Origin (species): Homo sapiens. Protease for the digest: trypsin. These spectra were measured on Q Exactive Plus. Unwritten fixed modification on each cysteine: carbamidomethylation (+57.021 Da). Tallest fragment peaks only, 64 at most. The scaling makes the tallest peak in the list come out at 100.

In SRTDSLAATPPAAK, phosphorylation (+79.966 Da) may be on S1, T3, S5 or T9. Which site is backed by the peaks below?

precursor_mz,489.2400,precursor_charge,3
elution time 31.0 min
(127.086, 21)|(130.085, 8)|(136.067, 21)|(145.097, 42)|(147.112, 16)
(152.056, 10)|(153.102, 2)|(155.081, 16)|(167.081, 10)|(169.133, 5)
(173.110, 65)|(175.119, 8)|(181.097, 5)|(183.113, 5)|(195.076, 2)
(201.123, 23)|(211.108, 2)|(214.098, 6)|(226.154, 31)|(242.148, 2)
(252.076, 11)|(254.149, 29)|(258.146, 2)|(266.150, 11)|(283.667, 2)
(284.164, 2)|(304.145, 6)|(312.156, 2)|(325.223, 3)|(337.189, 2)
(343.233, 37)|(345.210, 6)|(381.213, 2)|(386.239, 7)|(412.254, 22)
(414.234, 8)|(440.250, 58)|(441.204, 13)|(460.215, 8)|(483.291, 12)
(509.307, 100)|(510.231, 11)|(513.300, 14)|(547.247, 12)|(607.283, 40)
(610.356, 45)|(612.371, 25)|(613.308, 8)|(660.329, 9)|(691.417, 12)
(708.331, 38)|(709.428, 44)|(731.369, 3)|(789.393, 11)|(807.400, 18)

The assignment to T9 agrees with b_5 at 547.247, b_6 at 660.329 and b_7 at 731.369, while the assignment to S5 does not. The fragment evidence, b_4 at 460.215, b_5 at 547.247 and b_6 at 660.329, agrees with T9 but not with T3. ion(s): b_4 at 460.215, b_5 at 547.247 and b_6 at 660.329 | fits: T9 | does not fit: S1. The modification resides on T9; written in full, SRTDSLAAT(ph)PPAAK.

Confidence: 0.99
Fragment ions: 130.085 y_1-NH3; 145.097 y_3 2+; 147.112 y_1; 201.123 y_2-NH3; 242.148 y_5 2+; 283.667 y_6-H3PO4 2+; 386.239 y_4; 460.215 b_4; 483.291 y_5; 547.247 b_5; 660.329 b_6; 731.369 b_7